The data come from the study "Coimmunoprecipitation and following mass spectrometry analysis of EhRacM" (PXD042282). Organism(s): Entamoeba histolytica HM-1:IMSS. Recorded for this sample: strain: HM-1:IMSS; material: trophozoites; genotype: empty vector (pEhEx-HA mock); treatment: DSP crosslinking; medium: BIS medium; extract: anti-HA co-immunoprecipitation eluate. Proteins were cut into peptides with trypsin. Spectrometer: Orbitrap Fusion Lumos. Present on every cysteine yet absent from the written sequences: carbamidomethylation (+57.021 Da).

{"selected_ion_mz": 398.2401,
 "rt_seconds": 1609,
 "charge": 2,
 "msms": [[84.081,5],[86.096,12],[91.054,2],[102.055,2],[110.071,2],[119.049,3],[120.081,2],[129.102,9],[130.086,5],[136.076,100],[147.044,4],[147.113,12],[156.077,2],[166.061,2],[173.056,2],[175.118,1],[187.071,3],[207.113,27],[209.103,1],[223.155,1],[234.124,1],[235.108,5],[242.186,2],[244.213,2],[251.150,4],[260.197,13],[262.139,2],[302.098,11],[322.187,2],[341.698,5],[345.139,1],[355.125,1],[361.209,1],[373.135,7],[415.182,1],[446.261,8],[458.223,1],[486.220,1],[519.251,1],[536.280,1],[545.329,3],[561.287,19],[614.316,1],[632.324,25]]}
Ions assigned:
| m/z | ion |
|---|---|
| 147.113 | y1 |
| 262.139 | y2 |
| 361.209 | y3 |
| 545.329 | y5 |
| 341.698 | y6^2 |
| 251.150 | b2 |
| 322.187 | b3 |
| 129.102 | y1-18 |
| 130.086 | y1-17 |
| 223.155 | a2 |
| 84.081 | imm K-17 |
| 86.096 | imm L/I |
| 110.071 | imm H |
Rank 1: LHALVDK
Certainty: 99%
Formula: C36H62N10O10
Monoisotopic mass: 794.4650 Da
Bonds covered: 6 of 6
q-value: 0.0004
Measured neutral mass: 794.466 Da